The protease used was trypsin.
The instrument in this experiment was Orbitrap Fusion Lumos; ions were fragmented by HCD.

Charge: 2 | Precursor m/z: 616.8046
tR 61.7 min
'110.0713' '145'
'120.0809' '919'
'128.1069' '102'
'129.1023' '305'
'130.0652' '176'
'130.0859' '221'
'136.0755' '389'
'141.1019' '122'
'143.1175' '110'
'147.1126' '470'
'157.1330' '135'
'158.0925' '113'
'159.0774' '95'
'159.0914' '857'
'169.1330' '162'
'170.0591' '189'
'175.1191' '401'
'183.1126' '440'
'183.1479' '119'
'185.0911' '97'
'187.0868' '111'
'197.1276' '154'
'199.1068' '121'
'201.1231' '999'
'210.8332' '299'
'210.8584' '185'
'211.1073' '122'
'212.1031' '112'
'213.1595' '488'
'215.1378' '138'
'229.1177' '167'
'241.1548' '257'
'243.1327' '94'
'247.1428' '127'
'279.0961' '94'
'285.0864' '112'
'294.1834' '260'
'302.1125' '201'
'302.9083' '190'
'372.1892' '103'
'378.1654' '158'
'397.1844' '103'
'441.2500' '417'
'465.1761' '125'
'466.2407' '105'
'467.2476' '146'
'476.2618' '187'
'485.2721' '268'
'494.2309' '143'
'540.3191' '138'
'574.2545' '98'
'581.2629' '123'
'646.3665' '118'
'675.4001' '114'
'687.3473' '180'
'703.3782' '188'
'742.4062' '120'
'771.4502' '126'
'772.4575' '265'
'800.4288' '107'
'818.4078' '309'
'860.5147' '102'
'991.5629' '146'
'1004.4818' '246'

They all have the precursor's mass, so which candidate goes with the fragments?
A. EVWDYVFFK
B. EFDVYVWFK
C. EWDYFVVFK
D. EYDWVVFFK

A: EVWDYVFFK. How many b and y ions match? 8 for A, 3 for B, 2 for C and 4 for D.

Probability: 0.99
Identified fragments:
imm. F	120.0809
y1-18	129.1023
y1-17	130.0859
imm. Y	136.0755
y1	147.1126
imm. W	159.0914
a2	201.1231
b2-18	211.1073
b2	229.1177
int(VF)	247.1428
int(DY)	279.0961
y2	294.1834
int(WD)	302.1125
int(DYV)	378.1654
b3-18	397.1844
y3	441.2500
int(WDY)	465.1761
y7-17^2	494.2309
y4	540.3191
y5	703.3782
y6	818.4078
y7	1004.4818